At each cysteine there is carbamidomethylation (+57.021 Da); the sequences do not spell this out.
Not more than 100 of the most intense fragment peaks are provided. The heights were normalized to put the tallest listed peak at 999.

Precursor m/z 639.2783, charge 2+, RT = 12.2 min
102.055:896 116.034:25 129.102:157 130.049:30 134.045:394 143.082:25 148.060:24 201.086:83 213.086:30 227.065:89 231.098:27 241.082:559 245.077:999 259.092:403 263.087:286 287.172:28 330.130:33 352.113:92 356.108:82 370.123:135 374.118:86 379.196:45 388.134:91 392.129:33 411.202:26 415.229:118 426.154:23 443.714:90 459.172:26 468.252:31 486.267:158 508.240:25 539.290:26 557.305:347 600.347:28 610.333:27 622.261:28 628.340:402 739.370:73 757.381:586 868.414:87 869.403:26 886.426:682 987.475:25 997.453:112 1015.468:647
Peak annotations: {"y1 +D": 134.045, "y2 +E": 263.087, "y3 +E": 392.129, "b3 +KGT": 287.172, "b5 +GA": 415.229, "b6 +A": 486.267, "b7 +A": 557.305, "b8 +A": 628.340, "b9 +E": 757.381, "b9++": 379.196, "b10 +E": 886.426, "b10++": 443.714, "b11 +E": 1015.468, "b11++": 508.240, "y1-H2O": 116.034, "y2-H2O": 245.077, "y3-H2O": 374.118, "b6-H2O": 468.252, "b7-H2O": 539.290, "b8-H2O": 610.333, "b9-H2O": 739.370, "b10-H2O": 868.414, "b10-NH3": 869.403, "b11-H2O": 997.453, "a8": 600.347, "a11": 987.475, "int AA": 143.082, "int AE": 201.086, "int EE-CO": 231.098, "int EE-H2O": 241.082, "int EE": 259.092, "int AEE": 330.130, "int EEE-H2O": 370.123, "int EEE": 388.134, "int AEEE": 459.172, "immonium E": 102.055}
Proposed peptides:
- KGTGAAAAEEEED 0.99
Elemental formula: C50H80N14O25
Monoisotopic mass: 1276.5419 Da
Error: +0.1 ppm
Order taken from the database: K1-T3, G4-A5

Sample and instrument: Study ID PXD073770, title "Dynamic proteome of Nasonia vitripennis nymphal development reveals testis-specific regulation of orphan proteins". The specimen is from Nasonia vitripennis. The enzyme used for digestion was trypsin. The instrument in this experiment was Q Exactive HF.